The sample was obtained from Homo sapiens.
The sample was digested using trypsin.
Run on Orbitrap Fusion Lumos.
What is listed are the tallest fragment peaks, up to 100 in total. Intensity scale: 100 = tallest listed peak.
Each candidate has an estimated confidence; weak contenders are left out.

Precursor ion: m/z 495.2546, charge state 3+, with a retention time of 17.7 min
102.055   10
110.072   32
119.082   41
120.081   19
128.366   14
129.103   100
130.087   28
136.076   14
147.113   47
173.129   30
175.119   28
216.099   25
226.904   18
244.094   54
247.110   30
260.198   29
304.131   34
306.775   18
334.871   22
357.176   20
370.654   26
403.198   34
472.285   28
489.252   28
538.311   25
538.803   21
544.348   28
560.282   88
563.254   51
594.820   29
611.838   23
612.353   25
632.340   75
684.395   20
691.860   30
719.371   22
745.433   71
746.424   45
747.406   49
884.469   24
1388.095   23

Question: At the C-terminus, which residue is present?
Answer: Lysine (K)

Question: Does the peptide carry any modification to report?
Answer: Yes, it carries carbamidomethylation on C2.

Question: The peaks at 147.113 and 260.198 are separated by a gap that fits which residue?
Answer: Difference 113.085, in line with leucine or isoleucine (L/I) (residue mass 113.084).

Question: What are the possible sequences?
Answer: {"TC[+57.0215]FHGHSLQGVLK": "very strong"}

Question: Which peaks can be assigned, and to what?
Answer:
147.11,y1
260.20,y2
544.35,y5
538.31,y10(2+)
611.84,y11(2+)
691.86,y12(2+)
370.65,b6(2+)
563.25,b10(2+)
129.10,y1-H2O
130.09,y1-NH3
489.25,parent-H2O(3+)
110.07,Imm-H
120.08,Imm-F